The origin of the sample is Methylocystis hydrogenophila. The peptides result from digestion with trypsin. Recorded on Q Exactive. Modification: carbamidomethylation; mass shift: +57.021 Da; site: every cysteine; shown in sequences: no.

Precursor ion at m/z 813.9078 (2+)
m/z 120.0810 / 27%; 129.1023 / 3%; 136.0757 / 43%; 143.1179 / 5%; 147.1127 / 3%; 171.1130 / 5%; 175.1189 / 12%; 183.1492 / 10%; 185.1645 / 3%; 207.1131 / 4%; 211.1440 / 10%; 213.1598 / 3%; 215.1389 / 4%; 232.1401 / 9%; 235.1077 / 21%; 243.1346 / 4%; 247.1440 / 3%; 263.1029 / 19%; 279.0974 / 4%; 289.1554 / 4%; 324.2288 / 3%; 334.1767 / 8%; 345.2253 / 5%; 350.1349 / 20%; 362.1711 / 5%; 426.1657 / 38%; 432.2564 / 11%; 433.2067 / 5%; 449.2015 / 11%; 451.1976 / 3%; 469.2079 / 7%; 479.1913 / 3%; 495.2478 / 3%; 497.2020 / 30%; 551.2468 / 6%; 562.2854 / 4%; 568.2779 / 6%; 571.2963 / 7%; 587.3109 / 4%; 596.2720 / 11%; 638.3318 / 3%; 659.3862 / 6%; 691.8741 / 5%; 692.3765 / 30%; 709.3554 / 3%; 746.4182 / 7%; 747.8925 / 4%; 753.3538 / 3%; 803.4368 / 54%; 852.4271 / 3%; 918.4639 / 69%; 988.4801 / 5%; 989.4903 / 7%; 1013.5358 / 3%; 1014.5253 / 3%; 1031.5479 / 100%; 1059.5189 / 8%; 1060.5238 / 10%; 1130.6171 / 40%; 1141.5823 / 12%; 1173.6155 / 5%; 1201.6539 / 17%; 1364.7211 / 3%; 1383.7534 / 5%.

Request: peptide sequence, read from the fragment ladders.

Precursor record: m/z 813.9078 | charge 2+ | neutral mass 1625.801 Da.

Reading from the C-terminal end, the y series starts at water plus a proton (19.018):
y1 175.1189: +156.1011 = R
y2 232.1401: +57.0212 = G
y3 345.2253: +113.0852 = L/I
y4 432.2564: +87.0311 = S
y6 659.3862: +227.1298 = possibly A + R, or L/I + N, or Q + V
y7 746.4182: +87.0320 = S
y8 803.4368: +57.0186 = G
y9 918.4639: +115.0271 = D
y10 1031.5479: +113.0840 = L/I
y11 1130.6171: +99.0692 = V
y12 1201.6539: +71.0368 = A
y13 1364.7211: +163.0672 = Y
MH+ minus the last y ion: 262.09 = possibly D + F, or M + M

For the b series, read from the N-terminus and start from a proton (1.007):
b2 263.1029: +262.0956 = possibly D + F, or M + M
b3 426.1657: +163.0628 = Y
b4 497.2020: +71.0363 = A
b5 596.2720: +99.0700 = V
b6 709.3554: +113.0834 = L/I

From these steps alone: (262.0956 Da)YAVLDGS(227.1298 Da)SLGR. Any L could be I.

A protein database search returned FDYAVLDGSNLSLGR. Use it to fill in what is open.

Gap 262.0956 -> FD (262.095)
Gap 227.1298 -> NL (227.127)
Calculated mass 1625.805 Da; observed 1625.801 Da.

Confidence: 99%
Identified fragments: imm F at 120.0810, imm Y at 136.0757, int. AV-CO at 143.1179, int. AV at 171.1130, y1 at 175.1189, int. VL-CO at 185.1645, int. VL at 213.1598, y2 at 232.1401, a2 at 235.1077, b2 at 263.1029, int. DY at 279.0974, int. YAV at 334.1767, y3 at 345.2253, int. DYA at 350.1349, b3 at 426.1657, y4 at 432.2564, int. DYAV at 449.2015, a4 at 469.2079, b4-H2O at 479.1913, b4 at 497.2020, a5 at 568.2779, b5 at 596.2720, y6 at 659.3862, b6 at 709.3554, y7 at 746.4182, y8 at 803.4368, y9 at 918.4639, y10-H2O at 1013.5358, y10-NH3 at 1014.5253, y10 at 1031.5479, y11 at 1130.6171, y12 at 1201.6539, y13 at 1364.7211